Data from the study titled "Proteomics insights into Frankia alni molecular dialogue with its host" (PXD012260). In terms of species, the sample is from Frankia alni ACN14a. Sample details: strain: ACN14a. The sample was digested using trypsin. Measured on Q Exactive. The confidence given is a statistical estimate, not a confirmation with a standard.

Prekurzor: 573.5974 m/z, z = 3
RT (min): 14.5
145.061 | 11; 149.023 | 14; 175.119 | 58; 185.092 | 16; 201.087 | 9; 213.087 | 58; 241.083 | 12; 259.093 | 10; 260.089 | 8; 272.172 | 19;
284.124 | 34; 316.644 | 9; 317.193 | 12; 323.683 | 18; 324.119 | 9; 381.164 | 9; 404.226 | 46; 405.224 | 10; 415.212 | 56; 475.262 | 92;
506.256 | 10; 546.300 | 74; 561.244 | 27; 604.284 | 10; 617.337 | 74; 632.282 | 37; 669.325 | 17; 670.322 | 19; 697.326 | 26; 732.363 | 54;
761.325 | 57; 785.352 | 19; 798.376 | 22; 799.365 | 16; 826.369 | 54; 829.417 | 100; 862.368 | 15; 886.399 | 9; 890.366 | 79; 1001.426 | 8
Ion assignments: y1 +R (175.119); y3 +AA (317.193); y4 +S (404.226); y5 +A (475.262); y6 +A (546.300); y7 +A (617.337); y8 +D (732.363); y9 +P (829.417); y9++ (415.212); b4 (561.244); b5 +A (632.282); b5++ (316.644); b6 +E (761.325); b6++ (381.164); b7 +E (890.366); b6-CH4SO (697.326); b7-CH4SO (826.369); a5 (604.284); a7 (862.368); internal PD-CO (185.092); internal AE (201.087); internal PD (213.087); internal EE-H2O (241.083); internal EE (259.093); internal PDA (284.124)
Sequence: M[Oxidation]REQAEEPDAAASAAR
Reliability: confident
Other candidates: none found
Elemental formula: C67H111N23O28S; Intensity explained: 83%; Cleavages seen: 11 of 15; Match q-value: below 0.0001; Taxon: Frankia alni; Neutral mass: 1717.770 Da; Residues whose order the peaks leave open: M1-Q4